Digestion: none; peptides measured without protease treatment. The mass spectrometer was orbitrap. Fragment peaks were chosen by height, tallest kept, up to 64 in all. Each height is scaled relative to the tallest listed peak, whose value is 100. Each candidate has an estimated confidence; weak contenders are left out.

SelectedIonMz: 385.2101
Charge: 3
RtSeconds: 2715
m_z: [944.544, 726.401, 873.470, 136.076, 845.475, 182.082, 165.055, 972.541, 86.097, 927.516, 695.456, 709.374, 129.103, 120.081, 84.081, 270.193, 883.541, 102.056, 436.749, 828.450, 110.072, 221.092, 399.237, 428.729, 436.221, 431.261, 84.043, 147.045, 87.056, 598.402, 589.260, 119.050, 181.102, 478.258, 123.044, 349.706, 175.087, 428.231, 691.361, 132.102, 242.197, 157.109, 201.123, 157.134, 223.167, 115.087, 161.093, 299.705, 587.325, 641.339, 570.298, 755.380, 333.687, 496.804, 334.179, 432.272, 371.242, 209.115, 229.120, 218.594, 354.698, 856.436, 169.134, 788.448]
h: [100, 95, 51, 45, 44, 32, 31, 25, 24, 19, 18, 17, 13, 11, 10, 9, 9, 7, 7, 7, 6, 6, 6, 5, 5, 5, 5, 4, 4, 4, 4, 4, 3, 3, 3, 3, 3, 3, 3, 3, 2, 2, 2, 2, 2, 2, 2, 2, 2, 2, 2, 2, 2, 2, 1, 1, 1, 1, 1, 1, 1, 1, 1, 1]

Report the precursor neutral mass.
Taking the proton mass 1.00728 off the m/z and then multiplying by 3 gives 1152.608 Da.

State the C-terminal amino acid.
It is tyrosine (Y).

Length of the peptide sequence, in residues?
Residues: 9.

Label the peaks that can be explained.
84.043: Imm-E-H2O; 86.097: Imm-L/I; 87.056: Imm-N; 102.056: Imm-E; 120.081: Imm-F; 136.076: Imm-Y; 182.082: y(1); 242.197: a(2); 270.193: b(2); 354.698: b(6)-H2O++; 371.242: a(3); 399.237: b(3); 428.231: b(7)-H2O++; 428.729: b(7)-NH3++; 478.258: b(8)-NH3++; 570.298: b(5); 641.339: y(5); 709.374: b(6)-NH3; 726.401: b(6); 755.380: y(6); 845.475: a(7); 856.436: b(7)-NH3; 873.470: b(7); 944.544: a(8); 972.541: b(8)

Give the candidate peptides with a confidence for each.
RLENGRFVY (0.99)

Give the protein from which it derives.
Transcriptional enhancer factor TEF-5 (TEAD3, Q99594), residues 352 to 360.